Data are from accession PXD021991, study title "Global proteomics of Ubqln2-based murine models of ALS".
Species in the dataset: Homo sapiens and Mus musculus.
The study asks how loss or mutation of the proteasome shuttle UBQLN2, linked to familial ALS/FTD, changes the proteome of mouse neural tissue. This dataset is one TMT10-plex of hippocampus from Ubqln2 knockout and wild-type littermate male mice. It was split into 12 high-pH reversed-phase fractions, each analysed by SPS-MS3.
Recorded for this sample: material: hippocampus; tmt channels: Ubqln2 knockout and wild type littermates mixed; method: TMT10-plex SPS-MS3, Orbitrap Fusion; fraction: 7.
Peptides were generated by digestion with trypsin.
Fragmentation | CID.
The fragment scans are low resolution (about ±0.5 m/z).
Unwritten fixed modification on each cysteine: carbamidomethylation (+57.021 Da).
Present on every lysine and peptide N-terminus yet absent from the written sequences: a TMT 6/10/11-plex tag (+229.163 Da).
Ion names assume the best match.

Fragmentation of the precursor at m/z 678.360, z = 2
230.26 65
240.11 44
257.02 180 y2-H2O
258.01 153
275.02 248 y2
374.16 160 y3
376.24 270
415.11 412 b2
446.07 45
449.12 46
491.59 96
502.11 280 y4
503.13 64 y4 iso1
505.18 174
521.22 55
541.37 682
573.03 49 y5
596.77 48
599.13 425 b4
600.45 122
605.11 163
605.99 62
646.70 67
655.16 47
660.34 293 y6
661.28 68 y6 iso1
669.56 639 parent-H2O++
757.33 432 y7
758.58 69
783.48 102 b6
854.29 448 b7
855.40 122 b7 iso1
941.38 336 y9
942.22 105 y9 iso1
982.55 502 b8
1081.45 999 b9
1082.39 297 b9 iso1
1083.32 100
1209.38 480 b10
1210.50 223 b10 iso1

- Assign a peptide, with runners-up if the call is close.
  1. GQPSPSAQVQQ (prob. 0.99)

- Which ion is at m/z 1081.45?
  The ion at m/z 1081.45 is b9, corresponding to the first 9 residues (GQPSPSAQV), charge 1+.

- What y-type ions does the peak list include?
  y2, y3, y4, y5, y6, y7 and y9.

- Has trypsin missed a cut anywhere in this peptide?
  The peptide contains none.